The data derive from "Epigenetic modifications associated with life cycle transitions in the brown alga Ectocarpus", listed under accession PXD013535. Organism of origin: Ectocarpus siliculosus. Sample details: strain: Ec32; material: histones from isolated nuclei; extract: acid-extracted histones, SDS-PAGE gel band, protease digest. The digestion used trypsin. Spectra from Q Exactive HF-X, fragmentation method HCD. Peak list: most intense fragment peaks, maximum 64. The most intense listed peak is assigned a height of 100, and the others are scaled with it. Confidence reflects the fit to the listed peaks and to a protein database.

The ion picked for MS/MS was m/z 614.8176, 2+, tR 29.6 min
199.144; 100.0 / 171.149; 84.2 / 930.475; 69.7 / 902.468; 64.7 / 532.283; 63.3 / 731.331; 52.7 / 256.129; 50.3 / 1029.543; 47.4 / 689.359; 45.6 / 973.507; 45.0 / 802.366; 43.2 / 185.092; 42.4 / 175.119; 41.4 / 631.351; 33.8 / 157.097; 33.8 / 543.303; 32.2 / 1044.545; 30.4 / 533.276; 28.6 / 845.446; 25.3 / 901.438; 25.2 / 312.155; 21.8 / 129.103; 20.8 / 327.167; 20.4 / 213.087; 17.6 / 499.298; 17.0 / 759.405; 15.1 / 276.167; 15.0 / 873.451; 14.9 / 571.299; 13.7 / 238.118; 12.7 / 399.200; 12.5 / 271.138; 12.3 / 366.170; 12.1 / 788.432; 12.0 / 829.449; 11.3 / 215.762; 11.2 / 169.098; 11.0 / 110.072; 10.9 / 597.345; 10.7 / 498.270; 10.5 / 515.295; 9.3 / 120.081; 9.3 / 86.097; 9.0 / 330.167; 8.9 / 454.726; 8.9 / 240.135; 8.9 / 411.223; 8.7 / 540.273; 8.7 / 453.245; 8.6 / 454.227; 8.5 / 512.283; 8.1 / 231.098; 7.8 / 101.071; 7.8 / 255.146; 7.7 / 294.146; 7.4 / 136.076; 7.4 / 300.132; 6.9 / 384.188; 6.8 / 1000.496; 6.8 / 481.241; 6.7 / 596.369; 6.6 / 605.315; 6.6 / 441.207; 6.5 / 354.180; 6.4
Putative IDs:
#1 SPAAGGVGVAGETR	0.99
Error: -0.1 ppm; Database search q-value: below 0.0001; Protein: Ankyrin repeat protein (Esi_0105_0006, D7FH38); Protein's organism: Ectocarpus siliculosus; Order taken from the database: G8-E12
Annotated peaks: 902.468 is y10 | 256.129 is b3 | 689.359 is y7 | 973.507 is y11 | 185.092 is b2 | 175.119 is y1 | 157.097 is a2 | 1044.545 is y12 | 845.446 is y9 | 327.167 is b4 | 276.167 is y2 | 571.299 is y13^2+ | 238.118 is b3-H2O | 271.138 is int(GGVG) | 788.432 is y8 | 240.135 is int(PAA) | 540.273 is b7 | 453.245 is int(PAAGGV) | 512.283 is a7 | 384.188 is b5 | 441.207 is b6 | 354.180 is int(PAAGG)
Another precursor seems to contribute: VVVGNQVGTAQR (2+, m/z 614.34): 199.144 is b2 | 532.283 is y5 | 631.351 is y6 | 873.451 is y8 | 930.475 is y9 | 1029.543 is y10